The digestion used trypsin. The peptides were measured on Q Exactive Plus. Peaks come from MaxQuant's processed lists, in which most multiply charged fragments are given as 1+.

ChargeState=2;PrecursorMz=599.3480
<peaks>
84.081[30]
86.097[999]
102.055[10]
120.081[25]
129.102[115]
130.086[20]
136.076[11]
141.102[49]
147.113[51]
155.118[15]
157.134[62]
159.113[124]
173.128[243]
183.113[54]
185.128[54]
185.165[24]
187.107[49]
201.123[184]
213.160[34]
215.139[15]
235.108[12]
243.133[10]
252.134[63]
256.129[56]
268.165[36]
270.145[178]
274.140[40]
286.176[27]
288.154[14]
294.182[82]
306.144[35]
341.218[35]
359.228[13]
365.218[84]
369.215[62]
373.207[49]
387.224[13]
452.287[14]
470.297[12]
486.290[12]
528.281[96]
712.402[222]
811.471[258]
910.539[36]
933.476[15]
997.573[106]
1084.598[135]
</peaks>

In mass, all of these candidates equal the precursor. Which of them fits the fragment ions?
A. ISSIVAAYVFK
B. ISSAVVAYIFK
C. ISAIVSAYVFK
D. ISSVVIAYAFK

Choice D, ISSVVIAYAFK. Matched b and y ions: 7 for A, 7 for B, 5 for C and 13 for D.

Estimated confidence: confident, 99%
Identified fragments: Imm-L/I at 86.097; y_7 at 811.471; a_2 at 173.128; y_6 at 712.402; b_2 at 201.123; b_3-H2O at 270.145; y_10 at 1084.598; int. SV-CO at 159.113; y_1-H2O at 129.102; y_9 at 997.573; y_4 at 528.281; y_3 at 365.218; y_2 at 294.182; b_4-H2O at 369.215; int. IA-CO at 157.134; int. SSV-H2O at 256.129; b_2-H2O at 183.113; int. IA at 185.128; y_1 at 147.113; int. SSVV at 373.207; int. SV at 187.107; int. SSV at 274.140; int. SVV-H2O at 268.165; y_8 at 910.539; int. AYA at 306.144; int. VI at 213.160; Imm-K-NH3 at 84.081; int. SVV at 286.176; Imm-F at 120.081; int. VI-CO at 185.165; y_1-NH3 at 130.086; b_3 at 288.154; a_4 at 359.228; b_4 at 387.224; int. AY at 235.108; b_5 at 486.290; Imm-Y at 136.076